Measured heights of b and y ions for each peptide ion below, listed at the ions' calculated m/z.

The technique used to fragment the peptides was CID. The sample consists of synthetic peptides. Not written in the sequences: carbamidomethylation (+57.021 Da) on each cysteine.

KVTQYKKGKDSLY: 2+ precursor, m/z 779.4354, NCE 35
295.165	10	y2
329.218	10	b3
382.197	10	y3
457.277	20	b4
469.769	20	y8 2+
531.327	70	b9 2+
588.840	240	b10 2+
615.330	20	y10 2+
620.340	50	b5
625.319	70	y5
632.356	100	b11 2+
665.854	220	y11 2+
682.341	190	y6
688.898	999	b12 2+
715.388	180	y12 2+
748.435	240	b6
810.436	160	y7
876.530	120	b7
933.552	30	b8
938.531	120	y8
1061.647	80	b9
1101.594	90	y9
1176.674	60	b10
1229.652	20	y10
1263.706	10	b11
1330.700	80	y11

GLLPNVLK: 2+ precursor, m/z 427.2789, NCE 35
171.113	160	b2
260.197	10	y2
284.197	440	b3
285.684	40	y5 2+
342.226	400	y6 2+
570.361	999	y5
594.361	10	b6
683.445	420	y6
707.445	50	b7

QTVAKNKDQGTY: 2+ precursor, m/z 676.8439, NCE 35
283.129	100	y2
468.209	999	y4
477.238	200	y8 2+
512.757	400	y9 2+
562.291	599	y10 2+
583.236	200	y5
586.307	599	b11 2+
612.815	300	y11 2+
711.331	300	y6
770.452	200	b7
825.374	999	y7
885.479	899	b8
953.469	400	y8
1024.506	699	y9
1123.574	400	y10

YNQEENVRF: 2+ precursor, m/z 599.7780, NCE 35
278.114	460	b2
322.187	999	y2
406.172	210	b3
421.256	260	y3
461.225	320	y7 2+
517.239	989	b8 2+
518.246	330	y8 2+
535.299	729	y4
664.341	749	y5
778.300	60	b6
793.384	829	y6
877.369	300	b7
921.442	849	y7
1033.470	40	b8
1035.485	50	y8

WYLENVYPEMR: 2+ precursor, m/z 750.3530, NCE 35
306.159	59	y2
350.150	166	b2
397.697	12	y6 2+
435.202	36	y3
463.234	107	b3
532.255	856	y4
575.782	71	y9 2+
592.277	143	b4
657.313	59	y10 2+
695.318	999	y5
706.320	178	b5
794.387	178	y6
805.388	285	b6
908.429	345	y7
968.451	321	b7
1037.472	274	y8
1065.504	12	b8
1150.556	476	y9
1194.547	48	b9
1313.620	24	y10
1325.587	36	b10

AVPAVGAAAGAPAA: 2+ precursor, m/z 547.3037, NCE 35
161.092	10	y2
171.113	20	b2
258.145	659	y3
268.166	60	b3
329.182	110	y4
339.203	210	b4
386.203	270	y5
438.271	450	b5
457.241	370	y6
495.293	120	b6
528.278	639	y7
566.330	549	b7
599.315	70	y8
637.367	400	b8
656.336	529	y9
708.404	430	b9
755.405	420	y10
765.425	140	b10
826.442	10	y11
836.462	999	b11
923.495	70	y12
933.515	30	b12
1004.552	30	b13

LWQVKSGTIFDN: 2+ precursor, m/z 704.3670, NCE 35
248.088	60	y2
300.171	240	b2
371.716	30	b6 2+
395.156	240	y3
428.229	290	b3
441.222	30	y8 2+
490.756	20	y9 2+
507.293	20	b9 2+
508.240	70	y4
527.298	290	b4
554.785	120	y10 2+
580.827	60	b10 2+
609.288	130	y5
638.340	999	b11 2+
647.825	440	y11 2+
655.393	210	b5
666.309	190	y6
742.425	90	b6
753.341	360	y7
799.446	180	b7
881.436	440	y8
900.494	130	b8
980.505	400	y9
1013.578	490	b9
1108.563	420	y10
1160.646	200	b10
1275.673	40	b11

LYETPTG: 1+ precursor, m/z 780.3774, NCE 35
274.140	749	y3
277.155	210	b2
375.187	290	y4
406.197	70	b3
504.230	100	y5
507.245	999	b4
604.298	90	b5
667.293	30	y6
705.345	190	b6

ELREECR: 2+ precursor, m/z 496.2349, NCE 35
175.119	120	y1
243.134	40	b2
335.150	659	y2
375.172	20	y5 2+
399.235	30	b3
409.179	30	b6 2+
431.714	999	y6 2+
464.192	190	y3
528.278	60	b4
593.235	80	y4
657.320	380	b5
817.351	150	b6

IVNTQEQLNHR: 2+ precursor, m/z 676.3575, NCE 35
213.160	30	b2
312.178	120	y2
327.203	50	b3
426.221	260	y3
428.250	40	b4
462.736	20	y7 2+
513.260	120	y8 2+
539.305	220	y4
556.309	40	b5
570.281	909	y9 2+
619.815	260	y10 2+
667.363	999	y5
685.352	20	b6
796.406	420	y6
813.410	40	b7
924.465	220	y7
926.494	50	b8
1025.512	160	y8
1040.537	30	b9
1139.555	190	y9
1177.596	80	b10